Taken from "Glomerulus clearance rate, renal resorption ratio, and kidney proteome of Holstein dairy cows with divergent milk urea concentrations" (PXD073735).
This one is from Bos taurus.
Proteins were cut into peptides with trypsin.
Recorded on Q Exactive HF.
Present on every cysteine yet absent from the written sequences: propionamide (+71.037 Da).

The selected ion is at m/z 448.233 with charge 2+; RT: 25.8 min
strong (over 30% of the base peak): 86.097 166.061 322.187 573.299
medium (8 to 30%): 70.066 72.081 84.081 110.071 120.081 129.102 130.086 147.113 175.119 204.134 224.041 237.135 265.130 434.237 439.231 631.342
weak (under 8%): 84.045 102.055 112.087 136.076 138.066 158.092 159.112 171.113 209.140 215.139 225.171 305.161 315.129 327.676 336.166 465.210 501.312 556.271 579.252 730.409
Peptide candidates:
1) (fo)-HVAENLGK (highly likely, 85%)
2) another sequence or form (less likely, 15%)
Calculated mass: 894.4559 Da
Intensity explained: 52%
Bonds covered: 7 of 7
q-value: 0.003
Fragment ions: b1 (166.061) | imm(L/I) (86.097) | precursor-H2O++ (439.231) | y1-H2O (129.102) | imm(K-NH3) (84.081) | imm(H) (110.071) | y2 (204.134) | y1 (147.113) | y6 (631.342) | b2 (265.130) | a2 (237.135) | imm(V) (72.081) | y1-NH3 (130.086) | a1 (138.066) | internal-AEN (315.129) | b5 (579.252) | y7 (730.409) | imm(E-H2O) (84.045) | imm(E) (102.055) | b4 (465.210) | b3 (336.166) | internal-VA (171.113)